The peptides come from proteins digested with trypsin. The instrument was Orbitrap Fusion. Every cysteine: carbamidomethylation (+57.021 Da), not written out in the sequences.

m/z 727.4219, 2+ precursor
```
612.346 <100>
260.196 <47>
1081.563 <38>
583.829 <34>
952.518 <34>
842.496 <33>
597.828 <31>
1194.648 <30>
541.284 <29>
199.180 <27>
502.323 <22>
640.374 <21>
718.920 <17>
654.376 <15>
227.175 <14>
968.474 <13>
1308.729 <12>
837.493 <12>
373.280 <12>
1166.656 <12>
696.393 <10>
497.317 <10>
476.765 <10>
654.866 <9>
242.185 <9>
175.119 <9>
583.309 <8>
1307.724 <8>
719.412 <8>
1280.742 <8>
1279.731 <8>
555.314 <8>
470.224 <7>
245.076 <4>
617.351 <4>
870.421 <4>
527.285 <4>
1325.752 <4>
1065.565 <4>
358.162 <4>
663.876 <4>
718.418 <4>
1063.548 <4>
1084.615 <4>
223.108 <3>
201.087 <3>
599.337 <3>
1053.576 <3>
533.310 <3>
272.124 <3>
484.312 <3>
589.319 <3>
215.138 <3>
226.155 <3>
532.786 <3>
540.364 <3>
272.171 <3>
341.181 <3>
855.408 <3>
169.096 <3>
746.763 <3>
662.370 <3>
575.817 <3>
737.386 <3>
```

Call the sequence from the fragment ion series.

The neutral mass of the precursor (m/z 727.4219, 2+) is 1452.829 Da.

y-ion ladder, read starting at the C-terminus, from H2O plus a proton (19.018):
y2 260.196: +241.178 = a gap that fits K + L/I (order open)
y3 373.280: +113.084 = L/I
y4 502.323: +129.043 = E
y5 617.351: +115.028 = D
y7 842.496: +225.145 = a gap that fits K + P (order open)
Subtract the last y ion from the whole peptide (MH+): 611.34 = an unresolved gap

With a proton (1.007) as the starting point, the b ladder from the N-terminus reads:
b2 227.175: +226.168 = tentatively L/I + L/I
b4 497.317: +270.142 = a gap that fits N + R (order open)
b5 612.346: +115.029 = D
b7 837.493: +225.147 = a gap that fits K + P (order open)
b8 952.518: +115.025 = D
b9 1081.563: +129.045 = E
b10 1194.648: +113.085 = L/I
b11 1307.724: +113.076 = L/I
Remaining mass between the last b ion and MH+ - H2O: 128.10 = K

So far the sequence reads [226.168 Da][270.142 Da]D[225.147 Da]DELLK, with masses in place of the unread parts. L = Leu or Ile.

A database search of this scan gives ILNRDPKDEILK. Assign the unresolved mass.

IL weighs 226.168, for the gap of 226.168.
NR weighs 270.144, for the gap of 270.142.
PK weighs 225.148, for the gap of 225.147.
Whole peptide: calculated 1452.830 Da, measured 1452.829.

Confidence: secure
Annotation:
mz,ion
612.346,b5
260.196,y2
1081.563,b9
952.518,b8
842.496,y7
597.828,b10++
1194.648,b10
541.284,b9++
199.180,a2
502.323,y4
227.175,b2
1308.729,b11 iso1
837.493,b7
373.280,y3
1166.656,a10
696.393,int. PKDEIL
497.317,b4
476.765,b8++
242.185,y2-H2O
583.309,int. PKDEI
1307.724,b11
1280.742,a11 iso1
1279.731,a11
470.224,int. PKDE
245.076,int. DE
617.351,y5
358.162,int. DEI
718.418,precursor-H2O++
1063.548,b9-H2O
599.337,y5-H2O
484.312,y4-H2O
589.319,b10-NH3++
226.155,int. PK
341.181,int. DPK
662.370,y11-NH3++